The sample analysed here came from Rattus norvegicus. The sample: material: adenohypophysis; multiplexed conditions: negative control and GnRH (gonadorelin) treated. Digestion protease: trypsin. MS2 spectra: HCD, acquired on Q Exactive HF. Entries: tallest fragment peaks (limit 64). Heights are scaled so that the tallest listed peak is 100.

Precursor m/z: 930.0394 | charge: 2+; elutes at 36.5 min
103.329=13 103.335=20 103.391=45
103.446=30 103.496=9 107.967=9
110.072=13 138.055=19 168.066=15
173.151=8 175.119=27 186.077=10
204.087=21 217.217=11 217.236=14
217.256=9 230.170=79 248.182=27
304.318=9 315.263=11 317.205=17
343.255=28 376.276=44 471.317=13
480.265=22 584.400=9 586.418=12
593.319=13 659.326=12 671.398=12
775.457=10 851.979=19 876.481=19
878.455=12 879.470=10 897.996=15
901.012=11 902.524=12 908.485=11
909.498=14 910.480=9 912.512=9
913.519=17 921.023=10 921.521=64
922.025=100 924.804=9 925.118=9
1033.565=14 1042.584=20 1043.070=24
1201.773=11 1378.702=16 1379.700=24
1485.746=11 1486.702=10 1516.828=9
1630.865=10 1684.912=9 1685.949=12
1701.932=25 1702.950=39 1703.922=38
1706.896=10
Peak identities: 922.025 parent-NH3^2 13C | 230.170 tag ion | 921.521 parent-NH3^2 | 343.255 b1 | 175.119 y1 | 1033.565 y6 | 471.317 b2 | 315.263 a1 | 921.023 parent-H2O^2 | 775.457 y4 | 1516.828 y10 | 584.400 b3
Proposed peptide: (tmt)-LQLLEEENK(tmt)ER [99%]
PTMs: a TMT 6/10/11-plex tag on the N-terminus and a TMT 6/10/11-plex tag on K9
Elemental formula: C75[13C]8H141N19[15N]2O26
Mass error: +4.1 ppm
Intensity explained: 31%
Bonds covered: 6 of 10
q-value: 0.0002
Observed mass: 1858.064 Da
Residues whose order the peaks leave open: L4-E5, N8-E10